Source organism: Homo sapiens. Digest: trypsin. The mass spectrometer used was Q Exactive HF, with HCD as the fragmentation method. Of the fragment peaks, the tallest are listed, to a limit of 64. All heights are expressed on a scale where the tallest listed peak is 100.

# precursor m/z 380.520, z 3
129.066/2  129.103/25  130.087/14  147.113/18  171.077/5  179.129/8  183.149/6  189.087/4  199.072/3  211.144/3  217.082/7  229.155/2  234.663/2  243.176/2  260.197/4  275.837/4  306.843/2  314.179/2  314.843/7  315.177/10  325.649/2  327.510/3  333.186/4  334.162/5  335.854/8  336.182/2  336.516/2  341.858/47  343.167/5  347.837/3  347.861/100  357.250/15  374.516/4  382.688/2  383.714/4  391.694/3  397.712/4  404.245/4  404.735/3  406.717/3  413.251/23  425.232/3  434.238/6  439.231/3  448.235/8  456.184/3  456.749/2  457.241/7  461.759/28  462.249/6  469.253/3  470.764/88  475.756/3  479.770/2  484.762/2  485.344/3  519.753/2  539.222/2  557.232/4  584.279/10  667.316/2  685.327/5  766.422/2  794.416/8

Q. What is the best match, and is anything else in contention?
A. TDS[Phospho]RDKPLK
How sure: very high
Other possibilities: nothing close

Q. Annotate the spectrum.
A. 129.103 y1-H2O; 130.087 y1-NH3; 147.113 y1; 179.129 y3^2; 183.149 int(PL-CO); 189.087 a2; 199.072 b2-H2O; 211.144 int(PL); 217.082 b2; 234.663 y4-NH3^2; 243.176 y4^2; 260.197 y2; 343.167 b6-H3PO4^2; 347.861 parent-H3PO4^3; 357.250 y3; 374.516 parent-H2O^3; 391.694 b7-H3PO4^2; 413.251 y7-H3PO4^2; 448.235 b8-H3PO4^2; 470.764 y8-H3PO4^2; 485.344 y4; 519.753 y8^2; 557.232 b5-H3PO4; 685.327 b6-H3PO4

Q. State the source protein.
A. Peptidyl-prolyl cis-trans isomerase B (PPIB, P23284), residues 187 to 195.

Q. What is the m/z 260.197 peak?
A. m/z 260.197 is y2: the last 2 residues (LK), charge 1+.